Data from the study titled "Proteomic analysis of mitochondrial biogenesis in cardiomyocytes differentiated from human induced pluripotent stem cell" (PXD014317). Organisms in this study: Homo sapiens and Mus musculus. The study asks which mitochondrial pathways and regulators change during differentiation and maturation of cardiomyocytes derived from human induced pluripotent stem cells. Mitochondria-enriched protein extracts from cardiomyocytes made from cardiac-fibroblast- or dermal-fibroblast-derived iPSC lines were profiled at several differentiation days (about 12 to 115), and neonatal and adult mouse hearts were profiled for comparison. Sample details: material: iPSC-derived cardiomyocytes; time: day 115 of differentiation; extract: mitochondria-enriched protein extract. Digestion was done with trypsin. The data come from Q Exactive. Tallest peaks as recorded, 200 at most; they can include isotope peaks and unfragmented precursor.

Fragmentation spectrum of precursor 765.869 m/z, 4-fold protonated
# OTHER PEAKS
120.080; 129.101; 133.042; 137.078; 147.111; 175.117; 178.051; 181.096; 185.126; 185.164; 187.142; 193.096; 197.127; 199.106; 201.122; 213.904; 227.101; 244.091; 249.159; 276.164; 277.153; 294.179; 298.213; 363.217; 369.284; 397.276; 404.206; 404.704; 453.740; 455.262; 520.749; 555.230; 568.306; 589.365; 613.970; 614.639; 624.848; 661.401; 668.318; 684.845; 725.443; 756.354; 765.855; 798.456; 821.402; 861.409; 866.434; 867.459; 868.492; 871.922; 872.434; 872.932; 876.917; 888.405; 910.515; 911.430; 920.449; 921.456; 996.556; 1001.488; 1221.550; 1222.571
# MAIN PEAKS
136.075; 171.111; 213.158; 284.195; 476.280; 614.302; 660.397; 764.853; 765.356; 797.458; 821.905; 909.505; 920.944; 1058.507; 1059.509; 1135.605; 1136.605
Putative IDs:
  SC[Carbamidomethyl]LGHLGYLGYPTLC[Carbamidomethyl]EQDQAHAITVTR, 98%
Modifications: carbamidomethylation on C2 and carbamidomethylation on C15
Formula: C132H206N38O42S2
Calculated mass: 3059.4593 Da
Share of listed intensity explained: 54%
Bonds covered: 18 of 26
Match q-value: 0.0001
Protein: Mitochondrial Rho GTPase 2 (RHOT2, Q8IXI1)
Position in protein: 375-401
Taxon: Homo sapiens
Peak annotations: Imm-Y at 136.075 | y6+ at 660.397 | y4+ at 476.280 | b10+ at 1058.507 | y7+ at 797.458 | y16++ 13C at 920.944 | y14++ 13C at 821.905 | y16+++ 13C at 614.302 | internal-LG at 171.111 | b10+ 13C at 1059.509 | y5+ at 589.365 | y14++ at 821.402 | y1+ at 175.117 | y16+++ at 613.970 | internal-YL at 277.153 | y16++ at 920.449 | internal-YL-CO at 249.159 | y8+ at 868.492 | y16+++ 13C2 at 614.639 | internal-PT at 199.106 | y9+ at 996.556 | internal-PT-H2O at 181.096 | b6+ at 668.318 | b11+ at 1221.550 | y13-NH3++ at 756.354 | y12++ at 684.845 | b8+ at 888.405 | internal-TV at 201.122 | y6+ 13C at 661.401 | y2+ at 276.164 | b9+ at 1001.488 | y15++ at 871.922 | b16++ at 911.430 | b10-H2O++ at 520.749 | Imm-C(cam) at 133.042 | y7+ 13C at 798.456 | b5+ at 555.230 | internal-AI at 185.126 | internal-QD at 244.091 | Imm-Y 13C at 137.078
Probably co-isolated: VLALPEPSPAAPTLR (2+), giving b2+ at 213.158 | b3+ at 284.195 | b4+ at 397.276 | y9+ at 909.505 | y11+ at 1135.605